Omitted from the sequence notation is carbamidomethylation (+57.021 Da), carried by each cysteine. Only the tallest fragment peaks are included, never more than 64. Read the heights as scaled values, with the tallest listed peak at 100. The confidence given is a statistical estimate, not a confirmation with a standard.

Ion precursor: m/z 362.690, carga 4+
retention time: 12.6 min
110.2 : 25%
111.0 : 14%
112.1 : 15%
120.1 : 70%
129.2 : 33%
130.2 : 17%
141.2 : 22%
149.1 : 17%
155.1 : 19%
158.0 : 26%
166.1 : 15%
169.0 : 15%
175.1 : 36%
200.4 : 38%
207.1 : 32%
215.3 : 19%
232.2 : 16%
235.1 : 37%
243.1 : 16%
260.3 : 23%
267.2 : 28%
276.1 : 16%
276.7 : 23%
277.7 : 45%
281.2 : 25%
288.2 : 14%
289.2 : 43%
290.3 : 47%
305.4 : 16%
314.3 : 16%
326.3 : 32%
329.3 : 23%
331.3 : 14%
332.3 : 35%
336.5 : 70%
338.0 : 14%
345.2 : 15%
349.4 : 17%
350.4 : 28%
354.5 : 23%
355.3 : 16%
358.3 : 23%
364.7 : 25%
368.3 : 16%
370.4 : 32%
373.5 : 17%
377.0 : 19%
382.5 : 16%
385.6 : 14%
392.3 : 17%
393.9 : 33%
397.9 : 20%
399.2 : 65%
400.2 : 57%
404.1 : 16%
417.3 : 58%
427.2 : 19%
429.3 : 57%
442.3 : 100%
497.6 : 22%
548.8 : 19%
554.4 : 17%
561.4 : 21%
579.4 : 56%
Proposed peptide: RIGDHFAPHQGGR
Assignment confidence: confident
Lower-ranked matches: none found
Formula: C62H94N24O17
Calculated monoisotopic mass: 1446.7229 Da
Intensity explained: 38%
Backbone bonds with an ion: 8 of 12
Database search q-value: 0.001
Precursor neutral mass: 1446.731 Da
Stretches of unproven order: R1-D4, F6-A7
Labelled peaks:
imm H 110.2
imm F 120.1
a1 129.2
y1 175.1
y2 232.2
y3 289.2
b5(2+) 290.3
y6(2+) 326.3
y9(3+) 336.5
b7(2+) or y4-18 399.2
y4 417.3
b4 442.3
y5 554.4
b5-18 or y10(2+) 561.4
b5 579.4

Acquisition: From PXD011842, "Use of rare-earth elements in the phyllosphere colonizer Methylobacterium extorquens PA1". The sample was obtained from Methylorubrum extorquens PA1. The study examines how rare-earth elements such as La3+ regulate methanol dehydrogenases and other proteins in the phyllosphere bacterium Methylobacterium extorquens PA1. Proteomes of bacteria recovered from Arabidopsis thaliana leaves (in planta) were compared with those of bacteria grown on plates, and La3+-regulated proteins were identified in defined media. The digest was prepared with trypsin. Measured on Orbitrap Fusion (HCD). Fragments were measured at unit resolution, so match them within 0.5 m/z.